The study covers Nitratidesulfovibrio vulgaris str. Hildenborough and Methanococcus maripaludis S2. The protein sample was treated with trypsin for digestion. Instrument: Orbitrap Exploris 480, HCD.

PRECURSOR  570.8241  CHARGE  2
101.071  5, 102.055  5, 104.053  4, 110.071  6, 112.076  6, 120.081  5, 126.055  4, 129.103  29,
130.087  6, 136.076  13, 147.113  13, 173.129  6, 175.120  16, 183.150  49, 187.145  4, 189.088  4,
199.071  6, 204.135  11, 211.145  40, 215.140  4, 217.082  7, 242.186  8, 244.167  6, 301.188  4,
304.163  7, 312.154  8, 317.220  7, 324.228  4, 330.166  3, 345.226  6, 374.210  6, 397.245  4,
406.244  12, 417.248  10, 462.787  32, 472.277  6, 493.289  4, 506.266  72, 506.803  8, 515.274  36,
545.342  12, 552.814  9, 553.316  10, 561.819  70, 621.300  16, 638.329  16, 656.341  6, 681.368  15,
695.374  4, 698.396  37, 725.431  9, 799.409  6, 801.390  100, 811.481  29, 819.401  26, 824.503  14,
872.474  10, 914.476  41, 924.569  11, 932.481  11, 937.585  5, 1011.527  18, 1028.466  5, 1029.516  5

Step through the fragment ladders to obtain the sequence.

The precursor m/z of 570.8241 at charge 2+ translates to a neutral mass of 1139.634 Da.

y ladder as read from the C-terminus, with water plus a proton (19.018) as the base:
y1 175.120: +156.102 = R
y2 304.163: +129.043 = E
y3 417.248: +113.085 = L/I
y4 545.342: +128.094 = K
y5 698.396: +153.054 = H(+15.99)
y6 811.481: +113.085 = L/I
y7 924.569: +113.088 = L/I
Going from the last y ion to the whole peptide (MH+): 216.07 = maybe D + T, or E + S; order not shown

b series from the N-terminal end, starting value H+ (1.007):
b2 217.082: +216.075 = maybe C + L/I, or D + T, or E + S; order not shown
b3 330.166: +113.084 = L/I

Combined: [216.075]LLH[Oxidation]KLER. These steps give only the mass of each gap. Leu and Ile weigh the same, so both are written L.

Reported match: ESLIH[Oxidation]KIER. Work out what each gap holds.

216.075 Da is ES, whose residues add up to 216.075.
Its calculated mass is 1139.630 Da, and the precursor gives 1139.634.

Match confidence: highly likely, 90%
Peak labels: 102.055 -> a1; 110.071 -> imm. H; 175.120 -> y1; 189.088 -> a2; 199.071 -> b2-H2O; 217.082 -> b2; 304.163 -> y2; 312.154 -> b3-H2O; 330.166 -> b3; 406.244 -> y6++; 417.248 -> y3; 462.787 -> y7++; 545.342 -> y4; 561.819 -> prec-H2O++; 681.368 -> y5-NH3; 698.396 -> y5; 811.481 -> y6; 924.569 -> y7